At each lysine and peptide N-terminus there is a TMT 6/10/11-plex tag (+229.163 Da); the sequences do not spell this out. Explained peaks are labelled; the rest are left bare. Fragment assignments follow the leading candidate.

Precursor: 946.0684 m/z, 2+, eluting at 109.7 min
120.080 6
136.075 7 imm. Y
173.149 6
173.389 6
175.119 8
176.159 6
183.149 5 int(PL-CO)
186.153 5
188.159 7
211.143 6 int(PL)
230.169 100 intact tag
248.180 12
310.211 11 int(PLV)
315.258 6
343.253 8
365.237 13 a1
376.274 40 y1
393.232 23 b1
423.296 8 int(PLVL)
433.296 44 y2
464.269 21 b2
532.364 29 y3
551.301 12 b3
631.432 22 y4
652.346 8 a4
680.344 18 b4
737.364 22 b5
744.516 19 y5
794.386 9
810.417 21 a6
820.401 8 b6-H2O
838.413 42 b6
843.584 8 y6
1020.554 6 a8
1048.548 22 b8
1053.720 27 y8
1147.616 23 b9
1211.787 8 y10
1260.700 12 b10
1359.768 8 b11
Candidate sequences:
- YASEGTPLVLVVGK 99%
Explained intensity: 88%
Protein: Cytoplasmic aconitate hydratase (Irp-1A, Q9NFX3)
Protein positions: 772-785
Order taken from the database: P7-L8

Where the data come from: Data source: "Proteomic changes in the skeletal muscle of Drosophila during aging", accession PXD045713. organism=Drosophila melanogaster. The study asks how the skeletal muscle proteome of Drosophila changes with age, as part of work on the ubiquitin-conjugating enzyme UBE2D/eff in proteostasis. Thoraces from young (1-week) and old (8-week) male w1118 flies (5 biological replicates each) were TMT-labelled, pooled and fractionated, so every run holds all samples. Sample conditions: run type: fraction series; strain: w1118; material: thorax (skeletal muscle), male; mixed conditions: age 1 week and 8 weeks; fraction: 3. Digestion was done with trypsin. Mass spectrometer: Orbitrap Fusion. Fragmentation method: HCD.